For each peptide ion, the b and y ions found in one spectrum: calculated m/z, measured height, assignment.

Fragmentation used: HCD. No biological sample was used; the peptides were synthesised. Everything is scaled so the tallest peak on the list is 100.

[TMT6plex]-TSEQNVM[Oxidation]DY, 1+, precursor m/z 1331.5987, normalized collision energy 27
331.218 : 8.0 (b1);
418.250 : 6.0 (b2);
444.144 : 2.0 (y3);
543.212 : 1.0 (y4);
547.292 : 25.0 (b3);
675.351 : 32.0 (b4);
785.313 : 2.0 (y6);
789.394 : 55.0 (b5);
888.462 : 100.0 (b6);
1001.388 : 3.0 (y8);
1035.498 : 26.0 (b7);
1150.525 : 65.0 (b8)

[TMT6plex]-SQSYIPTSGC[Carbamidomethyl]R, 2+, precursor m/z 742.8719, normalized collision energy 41
175.119 : 43.0 (y1);
317.202 : 33.0 (b1);
335.150 : 4.0 (y2);
392.171 : 8.0 (y3);
445.261 : 30.0 (b2);
479.203 : 10.0 (y4);
532.293 : 67.0 (b3);
580.251 : 6.0 (y5);
677.304 : 58.0 (y6);
695.356 : 100.0 (b4);
790.388 : 13.0 (y7);
808.440 : 45.0 (b5);
953.451 : 12.0 (y8);
1006.541 : 2.0 (b7);
1040.483 : 16.0 (y9);
1168.542 : 7.0 (y10)

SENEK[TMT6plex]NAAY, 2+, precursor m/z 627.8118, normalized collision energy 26
182.081 : 58.0 (y1);
217.082 : 44.0 (b2);
253.118 : 47.0 (y2);
331.125 : 15.0 (b3);
466.238 : 15.0 (b6 2+);
501.756 : 100.0 (b7 2+);
519.775 : 34.0 (y7 2+);
537.275 : 80.0 (b8 2+);
795.456 : 35.0 (y5);
817.425 : 64.0 (b5);
931.468 : 23.0 (b6);
1002.505 : 59.0 (b7);
1038.542 : 34.0 (y7);
1073.542 : 17.0 (b8)

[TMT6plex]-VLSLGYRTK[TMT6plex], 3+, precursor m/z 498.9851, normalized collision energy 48
317.216 : 3.0 (y3 2+);
329.239 : 100.0 (b1);
376.276 : 74.0 (y1);
427.258 : 4.0 (y5 2+);
442.323 : 72.0 (b2);
477.323 : 71.0 (y2);
483.800 : 3.0 (y6 2+);
509.816 : 2.0 (b7 2+);
527.316 : 5.0 (y7 2+);
529.355 : 96.0 (b3);
583.858 : 10.0 (y8 2+);
642.439 : 14.0 (b4);
699.460 : 35.0 (b5);
853.509 : 4.0 (y5);
862.524 : 6.0 (b6);
966.593 : 2.0 (y6);
1053.625 : 5.0 (y7);
1166.709 : 7.0 (y8)

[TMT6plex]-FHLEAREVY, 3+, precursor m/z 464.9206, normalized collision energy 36
182.081 : 14.0 (y1);
257.652 : 22.0 (b2 2+);
281.150 : 1.0 (y2);
314.194 : 4.0 (b3 2+);
377.239 : 93.0 (b1);
378.716 : 10.0 (b4 2+);
414.234 : 5.0 (b5 2+);
440.232 : 2.0 (y7 2+);
492.285 : 13.0 (b6 2+);
508.762 : 2.0 (y8 2+);
514.298 : 100.0 (b2);
556.806 : 13.0 (b7 2+);
566.293 : 4.0 (y4);
606.340 : 2.0 (b8 2+);
627.382 : 5.0 (b3);
637.330 : 45.0 (y5);
756.424 : 5.0 (b4);
766.373 : 55.0 (y6);
827.461 : 2.0 (b5);
879.457 : 19.0 (y7)

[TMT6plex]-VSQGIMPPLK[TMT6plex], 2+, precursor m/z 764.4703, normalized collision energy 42
329.239 : 39.0 (b1);
376.276 : 46.0 (y1);
416.271 : 21.0 (b2);
489.360 : 9.0 (y2);
544.329 : 21.0 (b3);
586.413 : 44.0 (y3);
600.355 : 3.0 (y9 2+);
601.351 : 77.0 (b4);
683.465 : 100.0 (y4);
714.435 : 54.0 (b5);
814.506 : 12.0 (y5);
845.475 : 27.0 (b6);
942.528 : 2.0 (b7);
984.611 : 2.0 (y7)

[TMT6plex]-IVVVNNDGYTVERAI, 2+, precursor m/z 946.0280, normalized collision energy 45
132.102 : 2.0 (y1);
203.139 : 3.0 (y2);
343.254 : 100.0 (b1);
359.240 : 21.0 (y3);
442.323 : 79.0 (b2);
488.283 : 5.0 (y4);
541.391 : 48.0 (b3);
587.351 : 4.0 (y5);
640.460 : 23.0 (b4);
688.399 : 3.0 (y6);
754.502 : 7.0 (b5);
851.462 : 2.0 (y7);
868.545 : 2.0 (b6);
908.484 : 36.0 (y8);
983.572 : 3.0 (b7);
1040.594 : 6.0 (b8);
1251.596 : 2.0 (y11);
1350.665 : 2.0 (y12);
1548.802 : 2.0 (y14)

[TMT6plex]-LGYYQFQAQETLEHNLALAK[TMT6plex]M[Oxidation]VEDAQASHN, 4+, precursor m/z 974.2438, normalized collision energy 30
270.120 : 60.0 (y2);
357.152 : 40.0 (y3);
563.339 : 20.0 (b3);
627.284 : 40.0 (y6);
726.402 : 40.0 (b4);
854.461 : 100.0 (b5);
865.441 : 20.0 (y14 2+);
922.462 : 40.0 (y23 3+);
969.483 : 40.0 (b14 2+);
979.004 : 40.0 (y16 2+);
1001.529 : 60.0 (b6);
1026.505 : 40.0 (b15 2+);
1047.534 : 40.0 (y17 2+);
1089.897 : 20.0 (b24 3+);
1118.565 : 20.0 (b17 2+);
1129.588 : 40.0 (b7);
1200.625 : 40.0 (b8);
1208.952 : 20.0 (b28 3+);
1219.121 : 20.0 (y20 2+)